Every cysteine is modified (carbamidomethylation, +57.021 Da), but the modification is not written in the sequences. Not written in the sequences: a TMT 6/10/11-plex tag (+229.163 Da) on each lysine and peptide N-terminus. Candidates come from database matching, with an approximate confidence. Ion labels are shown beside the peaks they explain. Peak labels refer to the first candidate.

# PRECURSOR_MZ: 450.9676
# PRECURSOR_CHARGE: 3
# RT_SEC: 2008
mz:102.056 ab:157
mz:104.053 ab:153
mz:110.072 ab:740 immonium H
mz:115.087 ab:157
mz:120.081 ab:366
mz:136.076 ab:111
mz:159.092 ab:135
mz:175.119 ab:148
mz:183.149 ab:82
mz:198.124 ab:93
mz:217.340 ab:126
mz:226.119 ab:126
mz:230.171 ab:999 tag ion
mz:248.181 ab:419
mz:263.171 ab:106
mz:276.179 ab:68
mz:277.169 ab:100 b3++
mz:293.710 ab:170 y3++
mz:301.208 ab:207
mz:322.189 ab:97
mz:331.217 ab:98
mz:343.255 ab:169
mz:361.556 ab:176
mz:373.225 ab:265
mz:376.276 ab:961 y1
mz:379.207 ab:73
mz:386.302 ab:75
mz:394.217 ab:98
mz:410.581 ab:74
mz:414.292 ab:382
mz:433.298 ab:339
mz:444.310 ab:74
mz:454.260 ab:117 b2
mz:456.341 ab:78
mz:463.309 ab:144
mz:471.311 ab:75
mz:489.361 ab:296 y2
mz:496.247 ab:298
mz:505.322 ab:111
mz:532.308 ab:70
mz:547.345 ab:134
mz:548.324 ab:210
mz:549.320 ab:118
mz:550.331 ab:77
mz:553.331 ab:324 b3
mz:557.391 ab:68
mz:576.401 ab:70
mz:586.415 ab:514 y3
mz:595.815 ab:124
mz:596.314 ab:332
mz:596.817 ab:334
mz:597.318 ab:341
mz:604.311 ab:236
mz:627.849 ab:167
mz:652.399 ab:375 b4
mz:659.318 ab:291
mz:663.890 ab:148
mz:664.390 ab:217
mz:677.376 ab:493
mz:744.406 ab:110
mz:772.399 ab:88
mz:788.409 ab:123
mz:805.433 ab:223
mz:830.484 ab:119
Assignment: HSVVIPLK
Posterior probability: 98%
Calculated mass: 1349.8801 Da | Precursor error: +0.7 ppm | Intensity explained: 33% | Cleavages seen: 6 of 7 | Precursor neutral mass: 1349.881 Da

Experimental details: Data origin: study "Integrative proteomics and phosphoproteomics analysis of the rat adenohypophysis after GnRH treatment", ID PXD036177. In terms of species, the sample is from Rattus norvegicus. Proteolytic enzyme: trypsin. The spectra come from Q Exactive HF, and fragmentation was by HCD.